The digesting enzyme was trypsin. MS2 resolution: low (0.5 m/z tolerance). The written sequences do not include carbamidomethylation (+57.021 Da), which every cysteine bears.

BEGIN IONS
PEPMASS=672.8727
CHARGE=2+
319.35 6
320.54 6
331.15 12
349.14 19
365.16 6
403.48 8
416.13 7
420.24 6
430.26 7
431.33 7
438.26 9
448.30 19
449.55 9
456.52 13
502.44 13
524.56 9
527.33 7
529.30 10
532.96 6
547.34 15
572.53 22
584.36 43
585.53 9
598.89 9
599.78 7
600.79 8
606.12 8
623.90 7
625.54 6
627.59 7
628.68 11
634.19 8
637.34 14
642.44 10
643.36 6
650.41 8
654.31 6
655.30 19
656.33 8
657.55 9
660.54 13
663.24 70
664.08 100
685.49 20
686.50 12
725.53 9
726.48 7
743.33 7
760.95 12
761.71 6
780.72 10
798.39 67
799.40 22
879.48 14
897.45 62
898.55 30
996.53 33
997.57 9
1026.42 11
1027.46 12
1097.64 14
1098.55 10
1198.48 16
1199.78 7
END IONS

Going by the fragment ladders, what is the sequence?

Precursor record: m/z 672.8727 | charge 2+ | neutral mass 1343.731 Da.

y fragments, read from the C-terminus, starting with one water and one proton (19.018):
y? 319.35: +300.33 = a mass that would fit H + Y, or N + W
y? 456.52: +137.17 = H
y? 527.33: +70.81 = A
y? 584.36: +57.03 = G
y? 685.49: +101.13 = T
y? 798.39: +112.90 = L/I
y? 897.45: +99.06 = V
y? 996.53: +99.08 = V
Mass difference, last y ion to MH+: 348.21 = an unassigned stretch

b-ion ladder, read starting at the N-terminus, from a single proton (1.007):
b? 349.14: +348.13 = an unassigned stretch
b? 448.30: +99.16 = V
b? 547.34: +99.04 = V
b? 660.54: +113.20 = L/I
b? 1026.42: +365.88 = an unassigned stretch
b? 1097.64: +71.22 = A
b? 1198.48: +100.84 = T
Last b ion to MH+ minus water: 128.25 = K/Q

Result: {348.13}VVLTGAHAT(K/Q), incomplete where a mass is shown. L is written for L/I.

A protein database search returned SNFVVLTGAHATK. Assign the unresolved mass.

348.13: SNF, 348.143 by calculation
The whole peptide comes to 1343.720 Da, against 1343.731 measured.

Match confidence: 99%
Peak annotations: 319.35 -> y3; 331.15 -> b3-H2O; 349.14 -> b3; 420.24 -> a4; 430.26 -> b4-H2O; 431.33 -> b4-NH3; 438.26 -> y4-H2O; 448.30 -> b4; 456.52 -> y4; 527.33 -> y5; 529.30 -> b5-H2O; 547.34 -> b5; 572.53 -> y11++; 584.36 -> y6; 585.53 -> y6 isotope; 642.44 -> b6-H2O; 660.54 -> b6; 664.08 -> precursor-H2O++; 685.49 -> y7; 743.33 -> b7-H2O; 798.39 -> y8; 799.40 -> y8 isotope; 879.48 -> y9-H2O; 897.45 -> y9; 898.55 -> y9 isotope; 996.53 -> y10; 997.57 -> y10 isotope; 1026.42 -> b10; 1097.64 -> b11; 1098.55 -> b11 isotope; 1198.48 -> b12